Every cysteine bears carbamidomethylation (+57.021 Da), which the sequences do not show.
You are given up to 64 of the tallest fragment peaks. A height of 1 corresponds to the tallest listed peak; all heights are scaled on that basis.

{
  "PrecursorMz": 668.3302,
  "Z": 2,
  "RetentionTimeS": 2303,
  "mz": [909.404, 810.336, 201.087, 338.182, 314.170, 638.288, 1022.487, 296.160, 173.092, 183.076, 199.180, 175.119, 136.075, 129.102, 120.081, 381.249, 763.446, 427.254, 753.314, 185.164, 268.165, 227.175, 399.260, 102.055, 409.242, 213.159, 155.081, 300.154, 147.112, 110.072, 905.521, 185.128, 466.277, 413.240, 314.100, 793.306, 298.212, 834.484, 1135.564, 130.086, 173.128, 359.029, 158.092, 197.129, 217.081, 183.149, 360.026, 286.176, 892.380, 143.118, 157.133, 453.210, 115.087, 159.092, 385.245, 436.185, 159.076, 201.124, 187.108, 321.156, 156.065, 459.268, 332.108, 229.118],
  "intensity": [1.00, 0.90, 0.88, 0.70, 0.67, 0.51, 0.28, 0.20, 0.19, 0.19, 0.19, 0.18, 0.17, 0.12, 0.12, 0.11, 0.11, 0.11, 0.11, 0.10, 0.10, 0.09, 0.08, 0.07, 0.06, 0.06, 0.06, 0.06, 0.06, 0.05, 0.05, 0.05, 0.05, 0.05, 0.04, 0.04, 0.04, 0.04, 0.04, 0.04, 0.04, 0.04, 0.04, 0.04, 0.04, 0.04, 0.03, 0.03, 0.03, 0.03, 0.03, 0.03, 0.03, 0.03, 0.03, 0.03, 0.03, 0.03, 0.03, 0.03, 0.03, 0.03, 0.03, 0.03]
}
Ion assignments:
175.12 y_1
338.18 y_2
453.21 y_3
638.29 y_5
753.31 y_6
810.34 y_7
909.40 y_8
1022.49 y_9
1135.56 y_10
201.09 b_2
314.17 b_3
427.25 b_4
158.09 y_1-17
321.16 y_2-17
436.19 y_3-17
793.31 y_7-17
892.38 y_8-17
183.08 b_2-18
296.16 b_3-18
409.24 b_4-18
102.06 a_1
173.09 a_2
286.18 a_3
399.26 a_4
157.13 internal-AL-28
185.13 internal-AL
185.16 internal-IV-28
199.18 internal-LI-28
213.16 internal-IV
227.18 internal-LI
298.21 internal-ALI
136.08 immonium Y
Call: EALIVGDGQDYR 0.99
Chemical formula: C57H90N16O21 | Precursor mass error: -0.6 ppm | Species: Phaeodactylum tricornutum | Order not fixed by the main ion series: E1-A2, G8-Q9
Likely interfering peptide: DSEVAAPSLPPPR (2+, m/z 668.35): b_3 332.11, y_4 466.28, y_7 763.45, y_8 834.48, y_9 905.52

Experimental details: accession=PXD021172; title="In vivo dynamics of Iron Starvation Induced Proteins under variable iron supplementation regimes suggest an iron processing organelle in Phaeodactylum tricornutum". The sample analysed here came from Phaeodactylum tricornutum. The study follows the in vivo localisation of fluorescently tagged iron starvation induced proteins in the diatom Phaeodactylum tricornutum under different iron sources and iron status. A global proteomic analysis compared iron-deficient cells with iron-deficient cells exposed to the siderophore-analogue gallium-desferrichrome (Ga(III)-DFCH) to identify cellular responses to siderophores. The sample: material: cells. Proteins were subjected to digestion with trypsin. Tandem mass spectra were obtained on Q Exactive Plus.